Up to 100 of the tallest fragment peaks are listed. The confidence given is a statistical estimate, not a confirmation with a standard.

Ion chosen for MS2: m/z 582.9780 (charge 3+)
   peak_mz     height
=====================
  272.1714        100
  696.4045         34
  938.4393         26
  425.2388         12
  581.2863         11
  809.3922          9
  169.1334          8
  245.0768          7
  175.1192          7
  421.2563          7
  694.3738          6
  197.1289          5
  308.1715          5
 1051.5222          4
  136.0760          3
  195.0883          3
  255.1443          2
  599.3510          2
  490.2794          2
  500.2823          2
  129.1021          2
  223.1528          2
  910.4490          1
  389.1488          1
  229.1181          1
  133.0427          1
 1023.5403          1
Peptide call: HGILC[Carbamidomethyl]IDELPVLDPR, probability 99%
Molecular formula: C77H127N21O23S | Error: -0.7 ppm | Intensity explained: 97% | Bond coverage: 12 of 14 | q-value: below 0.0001 | Protein: Putative Mg-chelatase subunit (NVIE_008220, A0A060HIB4) | Protein positions: 238-252 | Organism: Nitrososphaera viennensis | Neutral mass: 1745.912 Da | Order taken from the database: H1-G2, L12-D13
Fragment assignments:
175.1192 → y1+
272.1714 → y2+
500.2823 → y4+
599.3510 → y5+
696.4045 → y6+
195.0883 → b2+
308.1715 → b3+
421.2563 → b4+
581.2863 → b5+
694.3738 → b6+
809.3922 → b7+
938.4393 → b8+
1051.5222 → b9+
255.1443 → y2-NH3+
910.4490 → a8+
169.1334 → int. PV-CO
197.1289 → int. PV
229.1181 → int. ID
245.0768 → int. DE
389.1488 → int. C[Carbamidomethyl]ID
425.2388 → int. PVLD
133.0427 → imm. C(cam)

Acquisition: The sample originates from Nitrososphaera viennensis EN76. The sample: strain: EN76; material: cells; treatment: copper limitation (TETA chelator); time: 13 days; extract: TRIzol protein extract. Proteins were proteolysed with trypsin. Run on Q Exactive Plus. Fragment m/z values are singly charged equivalents where a charge could be assigned, and as recorded otherwise.